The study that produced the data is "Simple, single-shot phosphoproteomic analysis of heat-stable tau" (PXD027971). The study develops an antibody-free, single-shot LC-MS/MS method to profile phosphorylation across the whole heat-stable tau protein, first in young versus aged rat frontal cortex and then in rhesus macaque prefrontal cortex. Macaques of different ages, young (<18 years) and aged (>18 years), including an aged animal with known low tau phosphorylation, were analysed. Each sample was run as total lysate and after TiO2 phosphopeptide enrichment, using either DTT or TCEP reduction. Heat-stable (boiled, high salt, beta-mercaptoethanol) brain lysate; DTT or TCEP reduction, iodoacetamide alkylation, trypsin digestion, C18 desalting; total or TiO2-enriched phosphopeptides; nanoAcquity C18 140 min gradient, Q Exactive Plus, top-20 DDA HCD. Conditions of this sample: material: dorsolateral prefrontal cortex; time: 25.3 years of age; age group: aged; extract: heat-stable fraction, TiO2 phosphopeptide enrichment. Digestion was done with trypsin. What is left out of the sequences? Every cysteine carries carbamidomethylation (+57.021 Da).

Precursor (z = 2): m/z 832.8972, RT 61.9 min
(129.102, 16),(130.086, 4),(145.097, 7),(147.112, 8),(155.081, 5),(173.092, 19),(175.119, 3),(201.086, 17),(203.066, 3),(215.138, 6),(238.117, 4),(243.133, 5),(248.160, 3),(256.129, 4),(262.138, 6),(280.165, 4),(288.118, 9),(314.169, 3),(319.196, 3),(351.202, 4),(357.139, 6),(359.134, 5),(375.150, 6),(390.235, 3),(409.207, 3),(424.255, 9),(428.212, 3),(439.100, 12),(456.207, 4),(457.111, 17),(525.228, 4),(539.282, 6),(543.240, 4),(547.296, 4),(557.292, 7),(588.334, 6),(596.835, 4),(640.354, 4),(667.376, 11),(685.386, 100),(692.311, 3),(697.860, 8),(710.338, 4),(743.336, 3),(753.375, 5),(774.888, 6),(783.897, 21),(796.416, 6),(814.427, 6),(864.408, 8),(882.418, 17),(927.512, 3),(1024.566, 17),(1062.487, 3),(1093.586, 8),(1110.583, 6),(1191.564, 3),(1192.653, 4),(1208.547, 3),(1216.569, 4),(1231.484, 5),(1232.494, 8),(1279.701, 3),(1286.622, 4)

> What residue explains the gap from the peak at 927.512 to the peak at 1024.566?
That is a gap of 97.054, so it matches proline (P) (residue mass 97.053).

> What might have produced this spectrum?
  TADSVS[Phospho]PLEPPTKDK [probable]

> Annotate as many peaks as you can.
y1-H2O: 129.10
y1-NH3: 130.09
a2: 145.10
y1: 147.11
b2-H2O: 155.08
b2: 173.09
internal-DS: 203.07
internal-LE-CO: 215.14
internal-LE: 243.13
y2: 262.14
b3: 288.12
b4-H2O: 357.14
b4: 375.15
y3: 390.24
internal-PPTK: 424.26
b5-H2O: 456.21
internal-PPTKD: 539.28
b6-H3PO4: 543.24
y10-H3PO4²⁺: 547.30
y5: 588.33
y11-H3PO4²⁺: 596.84
y6-H2O: 667.38
y6: 685.39
y13-H3PO4²⁺: 697.86
b8-H3PO4: 753.38
precursor-H3PO4²⁺: 783.90
y7-H2O: 796.42
y7: 814.43
b9-H3PO4: 882.42
y8: 927.51
y9: 1024.57
y10-H3PO4: 1093.59
y10: 1191.56
y11-H3PO4: 1192.65